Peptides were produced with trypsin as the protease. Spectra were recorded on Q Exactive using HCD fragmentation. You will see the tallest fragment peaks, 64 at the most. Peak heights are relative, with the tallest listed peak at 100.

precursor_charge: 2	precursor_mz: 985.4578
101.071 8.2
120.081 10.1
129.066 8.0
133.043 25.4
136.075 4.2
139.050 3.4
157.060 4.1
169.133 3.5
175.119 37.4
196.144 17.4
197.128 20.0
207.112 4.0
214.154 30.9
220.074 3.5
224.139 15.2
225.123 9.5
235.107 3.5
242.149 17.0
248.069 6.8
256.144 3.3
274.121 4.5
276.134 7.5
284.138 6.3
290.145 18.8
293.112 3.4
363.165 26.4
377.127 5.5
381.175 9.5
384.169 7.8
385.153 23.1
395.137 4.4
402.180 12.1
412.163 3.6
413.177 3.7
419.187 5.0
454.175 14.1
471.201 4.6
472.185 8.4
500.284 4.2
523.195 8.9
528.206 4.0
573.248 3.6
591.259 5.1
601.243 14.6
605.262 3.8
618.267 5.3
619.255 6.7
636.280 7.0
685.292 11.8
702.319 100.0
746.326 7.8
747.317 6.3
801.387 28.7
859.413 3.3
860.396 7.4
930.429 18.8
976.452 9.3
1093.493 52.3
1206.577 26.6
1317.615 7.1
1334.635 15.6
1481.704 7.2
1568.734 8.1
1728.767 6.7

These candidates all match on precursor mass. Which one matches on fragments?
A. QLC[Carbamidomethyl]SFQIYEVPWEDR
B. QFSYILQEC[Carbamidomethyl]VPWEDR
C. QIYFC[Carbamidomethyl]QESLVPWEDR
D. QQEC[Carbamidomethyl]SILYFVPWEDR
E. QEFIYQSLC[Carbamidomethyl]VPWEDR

A. Matches (b and y ions) = 16 for A, 8 for B, 8 for C, 8 for D and 6 for E.

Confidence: 0.99
Annotated peaks: 702.319 y5 | 1093.493 y8 | 175.119 y1 | 214.154 a2 | 801.387 y6 | 1206.577 y9 | 363.165 int(SFQ) | 133.043 immonium C(cam) | 385.153 b3-NH3 | 197.128 int(VP) | 290.145 y2 | 930.429 y7 | 242.149 b2 | 1334.635 y10 | 224.139 b2-H2O | 402.180 b3 | 685.292 y5-NH3 | 120.081 immonium F | 225.123 b2-NH3 | 976.452 prec-H2O++ | 523.195 int(C[Carbamidomethyl]SFQ) | 472.185 b4-NH3 | 101.071 a1 | 1568.734 y12 | 746.326 b6-H2O | 384.169 b3-H2O | 276.134 int(FQ) | 860.396 b7-NH3 | 1481.704 y11 | 1317.615 y10-NH3 | 636.280 b5 | 248.069 int(C[Carbamidomethyl]S) | 619.255 b5-NH3 | 1728.767 y13 | 747.317 b6-NH3 | 284.138 int(PW) | 377.127 int(C[Carbamidomethyl]SF-H2O) | 618.267 b5-H2O | 419.187 y3 | 471.201 b4-H2O | 274.121 int(LC[Carbamidomethyl]) | 395.137 int(C[Carbamidomethyl]SF) | 136.075 immonium Y | 207.112 int(SF-CO) | 528.206 int(PWED) | 605.262 y4 | 169.133 int(VP-CO) | 235.107 int(SF) | 220.074 int(C[Carbamidomethyl]S-CO) | 293.112 int(YE) | 256.144 int(PW-CO) | 859.413 b7-H2O